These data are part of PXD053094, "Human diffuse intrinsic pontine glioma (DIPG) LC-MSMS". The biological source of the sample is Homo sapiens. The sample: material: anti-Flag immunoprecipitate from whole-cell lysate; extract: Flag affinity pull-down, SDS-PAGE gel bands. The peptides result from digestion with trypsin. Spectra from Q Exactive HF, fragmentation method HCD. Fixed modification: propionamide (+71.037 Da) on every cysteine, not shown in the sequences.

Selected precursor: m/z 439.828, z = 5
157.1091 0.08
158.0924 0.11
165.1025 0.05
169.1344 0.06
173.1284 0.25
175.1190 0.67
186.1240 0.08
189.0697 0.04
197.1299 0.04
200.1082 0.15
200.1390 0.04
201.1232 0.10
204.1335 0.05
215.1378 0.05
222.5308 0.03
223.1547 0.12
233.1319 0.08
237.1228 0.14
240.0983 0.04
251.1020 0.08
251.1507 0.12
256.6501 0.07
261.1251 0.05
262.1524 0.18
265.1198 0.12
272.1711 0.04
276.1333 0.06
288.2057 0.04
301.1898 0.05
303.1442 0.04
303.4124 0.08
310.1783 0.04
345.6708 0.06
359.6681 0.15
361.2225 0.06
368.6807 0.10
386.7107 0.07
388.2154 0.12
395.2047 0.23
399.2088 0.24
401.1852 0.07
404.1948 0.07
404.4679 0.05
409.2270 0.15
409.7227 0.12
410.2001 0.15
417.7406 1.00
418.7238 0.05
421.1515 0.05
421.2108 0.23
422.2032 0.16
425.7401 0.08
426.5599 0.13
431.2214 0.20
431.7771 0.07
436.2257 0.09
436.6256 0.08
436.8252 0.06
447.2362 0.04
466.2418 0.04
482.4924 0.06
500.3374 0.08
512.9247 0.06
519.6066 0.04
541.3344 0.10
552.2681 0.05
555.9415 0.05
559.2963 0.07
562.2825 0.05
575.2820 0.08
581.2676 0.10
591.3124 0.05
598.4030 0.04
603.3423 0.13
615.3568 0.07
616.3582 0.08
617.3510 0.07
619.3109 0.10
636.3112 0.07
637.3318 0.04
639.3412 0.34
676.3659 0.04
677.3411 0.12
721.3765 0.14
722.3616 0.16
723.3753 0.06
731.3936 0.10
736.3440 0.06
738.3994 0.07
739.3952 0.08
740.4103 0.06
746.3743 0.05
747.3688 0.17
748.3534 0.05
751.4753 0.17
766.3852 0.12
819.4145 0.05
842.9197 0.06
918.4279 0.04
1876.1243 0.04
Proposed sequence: HLSQDHTVPGRPAASELHSR
Confidence in the match: 90%
Modified residues: none; Calculated monoisotopic mass: 2194.0992 Da; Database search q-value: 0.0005; Species: Homo sapiens; Measured neutral mass: 2194.104 Da
Fragment matches: y1 at 175.12 | y12^2 at 639.34 | y3 at 399.21 | y2 at 262.15 | b6^2 at 359.67 | y3^2 at 200.11 | y12^3 at 426.56 | b2 at 251.15 | a2 at 223.15 | y1-NH3 at 158.09 | b5 at 581.27 | precursor-H2O^5 at 436.23 | y14^2 at 739.40 | y1-H2O at 157.11 | y4^2 at 256.65 | b7-H2O^2 at 401.19 | b4 at 466.24